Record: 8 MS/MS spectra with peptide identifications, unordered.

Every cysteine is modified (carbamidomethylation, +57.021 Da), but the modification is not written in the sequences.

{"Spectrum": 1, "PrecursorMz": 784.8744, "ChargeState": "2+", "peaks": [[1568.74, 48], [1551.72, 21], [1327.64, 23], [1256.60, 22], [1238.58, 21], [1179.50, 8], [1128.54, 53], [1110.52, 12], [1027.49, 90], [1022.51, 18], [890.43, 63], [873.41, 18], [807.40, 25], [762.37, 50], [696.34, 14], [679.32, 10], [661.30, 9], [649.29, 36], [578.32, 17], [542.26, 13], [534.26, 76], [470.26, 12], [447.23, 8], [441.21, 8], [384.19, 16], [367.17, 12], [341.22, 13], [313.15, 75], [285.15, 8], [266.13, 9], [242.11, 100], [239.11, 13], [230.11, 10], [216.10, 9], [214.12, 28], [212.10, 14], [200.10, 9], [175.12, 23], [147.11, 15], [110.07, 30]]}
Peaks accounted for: {"110.07": "imm(H)", "175.12": "y1", "200.10": "int. AQ", "212.10": "int. QT-H2O", "214.12": "a2", "230.11": "int. QT", "239.11": "int. TH", "242.11": "b2", "266.13": "int. HQ", "285.15": "a3", "313.15": "b3", "367.17": "int. QTH", "441.21": "b4", "447.23": "y4", "534.26": "y5", "542.26": "b5", "649.29": "y6", "661.30": "b6-H2O", "679.32": "b6", "762.37": "y7", "873.41": "y8-NH3", "890.43": "y8", "1027.49": "y9", "1110.52": "y10-H2O", "1128.54": "y10", "1238.58": "y11-H2O", "1256.60": "y11", "1327.64": "y12", "1568.74": "prec"}
Possible identities: {"[Formyl]-NVAQTHQIDSSGQR": "90%"}

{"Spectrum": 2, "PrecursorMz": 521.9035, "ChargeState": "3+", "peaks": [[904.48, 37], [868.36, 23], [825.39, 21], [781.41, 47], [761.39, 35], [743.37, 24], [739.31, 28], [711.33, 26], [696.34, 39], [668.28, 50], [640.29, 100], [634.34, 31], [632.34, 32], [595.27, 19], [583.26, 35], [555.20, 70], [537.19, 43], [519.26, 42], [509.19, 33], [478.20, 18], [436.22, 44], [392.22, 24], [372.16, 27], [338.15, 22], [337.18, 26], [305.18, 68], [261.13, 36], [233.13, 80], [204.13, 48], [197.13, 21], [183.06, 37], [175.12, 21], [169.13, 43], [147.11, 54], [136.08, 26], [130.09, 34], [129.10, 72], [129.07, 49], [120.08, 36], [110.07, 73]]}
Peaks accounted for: {"110.07": "imm(H)", "129.10": "y1-H2O", "130.09": "y1-NH3", "147.11": "y1", "204.13": "y2", "233.13": "int. LM[Oxidation]-CO", "261.13": "int. LM[Oxidation]", "305.18": "y3", "338.15": "b3", "436.22": "y4", "519.26": "y5-CH4SO", "537.19": "b5-H2O", "555.20": "b5", "583.26": "y5", "632.34": "y6-CH4SO", "640.29": "a6", "668.28": "b6", "696.34": "y6", "711.33": "a7", "739.31": "b7", "761.39": "y7-CH4SO", "825.39": "y7", "868.36": "b8"}
Possible identities: {"EAHGCLAELM[Oxidation]MTGK": "95%"}

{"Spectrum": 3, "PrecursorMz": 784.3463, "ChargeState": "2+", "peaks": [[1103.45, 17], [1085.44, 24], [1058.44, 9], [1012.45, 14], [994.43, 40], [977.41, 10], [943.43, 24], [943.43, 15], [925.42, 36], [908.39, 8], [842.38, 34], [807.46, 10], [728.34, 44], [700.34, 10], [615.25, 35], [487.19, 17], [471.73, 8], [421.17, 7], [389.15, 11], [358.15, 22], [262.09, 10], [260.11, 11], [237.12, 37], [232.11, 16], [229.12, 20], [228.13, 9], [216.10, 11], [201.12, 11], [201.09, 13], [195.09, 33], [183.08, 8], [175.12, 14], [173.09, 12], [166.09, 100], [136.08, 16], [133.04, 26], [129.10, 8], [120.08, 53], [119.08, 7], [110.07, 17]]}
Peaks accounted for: {"110.07": "imm(H)", "120.08": "imm(F)", "133.04": "imm(C(cam))", "136.08": "imm(Y)", "166.09": "y1", "173.09": "int. EA-CO", "183.08": "int. EA-H2O", "195.09": "b2", "201.09": "int. EA", "201.12": "int. VE-CO", "216.10": "int. NT", "228.13": "int. LN", "229.12": "int. VE", "232.11": "int. CV-CO", "237.12": "y2", "260.11": "int. CV", "262.09": "int. TC", "358.15": "b3", "389.15": "int. CVE", "421.17": "int. YEQ", "487.19": "b4", "615.25": "b5", "700.34": "a6", "728.34": "b6", "842.38": "b7", "925.42": "b8-H2O", "943.43": "b8", "1085.44": "b9-H2O", "1103.45": "b9"}
Possible identities: {"GHYEQLNTCVEAF": "99%"}

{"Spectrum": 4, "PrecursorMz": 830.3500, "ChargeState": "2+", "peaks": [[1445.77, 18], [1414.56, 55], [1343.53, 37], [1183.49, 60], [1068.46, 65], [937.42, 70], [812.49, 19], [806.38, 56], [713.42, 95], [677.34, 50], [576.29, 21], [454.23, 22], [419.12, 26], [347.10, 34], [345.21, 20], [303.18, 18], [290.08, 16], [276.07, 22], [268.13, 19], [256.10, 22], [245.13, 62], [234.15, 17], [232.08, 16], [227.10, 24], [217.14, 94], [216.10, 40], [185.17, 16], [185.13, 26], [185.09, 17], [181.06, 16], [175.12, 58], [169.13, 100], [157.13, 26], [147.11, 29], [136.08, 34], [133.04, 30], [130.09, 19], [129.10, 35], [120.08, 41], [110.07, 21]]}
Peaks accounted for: {"133.04": "imm(C(cam))", "175.12": "y1", "217.14": "a2", "232.08": "int. AC", "245.13": "b2", "276.07": "int. CD", "303.18": "y2", "347.10": "int. ACD", "576.29": "y4", "677.34": "y5", "806.38": "y6", "937.42": "y7", "1068.46": "y8", "1183.49": "y9", "1343.53": "y10", "1414.56": "y11"}
Possible identities: {"LMACDMMETCIQR selected as M+1": "99%"}

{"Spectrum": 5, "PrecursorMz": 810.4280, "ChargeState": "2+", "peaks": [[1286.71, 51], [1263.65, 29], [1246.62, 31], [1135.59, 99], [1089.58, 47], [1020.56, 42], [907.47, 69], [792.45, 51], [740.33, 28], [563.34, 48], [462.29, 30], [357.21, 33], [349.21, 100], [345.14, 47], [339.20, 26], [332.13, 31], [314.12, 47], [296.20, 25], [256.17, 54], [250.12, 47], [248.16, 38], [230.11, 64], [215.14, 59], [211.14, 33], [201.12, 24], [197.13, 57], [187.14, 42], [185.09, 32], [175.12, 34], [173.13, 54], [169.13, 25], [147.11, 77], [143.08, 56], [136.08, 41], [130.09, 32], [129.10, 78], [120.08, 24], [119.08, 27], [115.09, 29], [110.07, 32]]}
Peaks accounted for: {"115.09": "a2", "129.10": "y1-H2O", "130.09": "y1-NH3", "143.08": "b2", "147.11": "y1", "187.14": "int. LT-CO", "197.13": "int. LT-H2O", "215.14": "int. LT", "230.11": "int. TQ", "248.16": "y2", "256.17": "b3", "339.20": "b4-H2O", "345.14": "int. TQD", "349.21": "y3", "357.21": "b4", "462.29": "y4", "563.34": "y5", "792.45": "y7", "907.47": "y8", "1020.56": "y9", "1135.59": "y10", "1246.62": "y11-NH3", "1263.65": "y11"}
Possible identities: {"AALTQDLDTQTITTK": "99%"}

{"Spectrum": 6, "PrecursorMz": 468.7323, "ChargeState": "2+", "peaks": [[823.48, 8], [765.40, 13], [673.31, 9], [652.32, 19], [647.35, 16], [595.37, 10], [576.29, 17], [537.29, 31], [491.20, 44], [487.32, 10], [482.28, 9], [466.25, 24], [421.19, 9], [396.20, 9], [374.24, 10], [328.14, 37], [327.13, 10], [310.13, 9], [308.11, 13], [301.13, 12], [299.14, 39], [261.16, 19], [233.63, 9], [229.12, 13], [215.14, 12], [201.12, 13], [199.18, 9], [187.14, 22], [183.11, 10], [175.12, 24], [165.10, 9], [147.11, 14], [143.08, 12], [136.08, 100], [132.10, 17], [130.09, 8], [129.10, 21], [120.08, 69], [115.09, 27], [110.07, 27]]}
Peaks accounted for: {"110.07": "imm(H)", "132.10": "y1", "136.08": "imm(Y)", "229.12": "y2-NH3", "310.13": "b2-H2O", "328.14": "b2", "491.20": "b3", "673.31": "b5-H2O"}
Possible identities: {"W[Trp->Kynurenin]HYLSNL": "85%", "none of these": "15%"}

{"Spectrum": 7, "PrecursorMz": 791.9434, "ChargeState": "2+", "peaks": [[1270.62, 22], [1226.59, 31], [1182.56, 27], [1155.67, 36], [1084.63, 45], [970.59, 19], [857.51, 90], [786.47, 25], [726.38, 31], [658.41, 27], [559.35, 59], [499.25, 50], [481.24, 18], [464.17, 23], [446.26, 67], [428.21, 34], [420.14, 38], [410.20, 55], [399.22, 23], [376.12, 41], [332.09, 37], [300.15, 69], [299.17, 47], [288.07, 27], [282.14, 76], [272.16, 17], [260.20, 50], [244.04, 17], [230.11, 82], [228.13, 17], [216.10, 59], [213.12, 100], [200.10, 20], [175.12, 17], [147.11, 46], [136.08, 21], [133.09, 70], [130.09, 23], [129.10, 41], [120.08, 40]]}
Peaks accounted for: {"129.10": "y1-H2O", "130.09": "y1-NH3", "147.11": "y1", "200.10": "int. QA", "213.12": "b2", "216.10": "int. SQ", "228.13": "int. NI", "260.20": "y2", "272.16": "a3", "282.14": "b3-H2O", "299.17": "int. ANI", "300.15": "b3", "399.22": "int. VLGE", "410.20": "b4-H2O", "428.21": "b4", "446.26": "y4", "481.24": "b5-H2O", "499.25": "b5", "559.35": "y5", "658.41": "y6", "726.38": "b7", "786.47": "y7", "857.51": "y8", "970.59": "y9", "1084.63": "y10", "1155.67": "y11"}
Possible identities: {"[Formyl]-LASQANIAQVLGELK": "90%"}

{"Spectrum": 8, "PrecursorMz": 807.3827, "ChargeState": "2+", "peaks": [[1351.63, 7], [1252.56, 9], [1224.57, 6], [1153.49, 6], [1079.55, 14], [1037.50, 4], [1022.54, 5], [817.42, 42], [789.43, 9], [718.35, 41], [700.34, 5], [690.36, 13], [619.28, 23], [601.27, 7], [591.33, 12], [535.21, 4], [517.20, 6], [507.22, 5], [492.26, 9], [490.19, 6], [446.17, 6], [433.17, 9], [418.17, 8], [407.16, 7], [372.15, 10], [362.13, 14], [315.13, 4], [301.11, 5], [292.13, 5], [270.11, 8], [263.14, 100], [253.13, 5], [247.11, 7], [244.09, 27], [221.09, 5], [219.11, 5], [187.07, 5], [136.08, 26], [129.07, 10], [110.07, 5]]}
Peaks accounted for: {"110.07": "imm(H)", "129.07": "b2", "136.08": "imm(Y)", "187.07": "int. AD", "221.09": "int. GY", "244.09": "b3", "263.14": "y2", "292.13": "int. AGY", "315.13": "b4", "372.15": "b5", "407.16": "int. DAGY", "507.22": "a6", "517.20": "b6-H2O", "535.21": "b6", "619.28": "int. PEGPTH", "1079.55": "y10", "1153.49": "b12", "1224.57": "a13", "1252.56": "b13", "1351.63": "b14"}
Possible identities: {"GADAGYPEGPTHVVPF": "99%"}

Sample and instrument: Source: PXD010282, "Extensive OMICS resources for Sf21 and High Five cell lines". The study's record names Spodoptera frugiperda and Trichoplusia ni. Proteins were proteolysed with trypsin. These are deconvoluted peaks, so an ion of higher charge, the precursor included, can appear at its 1+ m/z.